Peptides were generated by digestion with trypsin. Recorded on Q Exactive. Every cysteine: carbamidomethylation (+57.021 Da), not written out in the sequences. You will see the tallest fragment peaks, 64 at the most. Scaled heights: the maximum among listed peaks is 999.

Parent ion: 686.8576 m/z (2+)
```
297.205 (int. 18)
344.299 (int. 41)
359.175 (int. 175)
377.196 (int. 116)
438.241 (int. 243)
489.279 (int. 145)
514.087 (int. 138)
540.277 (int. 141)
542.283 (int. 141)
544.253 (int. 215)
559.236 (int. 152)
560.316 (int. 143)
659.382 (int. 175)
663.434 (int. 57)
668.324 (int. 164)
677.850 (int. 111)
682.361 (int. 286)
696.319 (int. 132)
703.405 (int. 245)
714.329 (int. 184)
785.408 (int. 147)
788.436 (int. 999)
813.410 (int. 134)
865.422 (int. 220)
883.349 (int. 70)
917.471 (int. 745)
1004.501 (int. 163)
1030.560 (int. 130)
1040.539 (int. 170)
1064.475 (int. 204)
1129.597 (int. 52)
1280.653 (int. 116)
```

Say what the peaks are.
* 489.279 = y4
* 560.316 = y5 +A
* 659.382 = y6 +V
* 788.436 = y7 +E
* 917.471 = y8 +E
* 1030.560 = y9 +L
* 714.329 = b6
* 813.410 = b7 +V
* 438.241 = b4-H2O
* 696.319 = b6-H2O
* 785.408 = a7
* 677.850 = precursor-H2O²⁺

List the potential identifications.
* ENVLEEVAINSR, 99%

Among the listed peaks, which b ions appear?
b6 and b7.

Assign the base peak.
m/z 788.436 = y7; the last 7 residues (EVAINSR), charge 1+.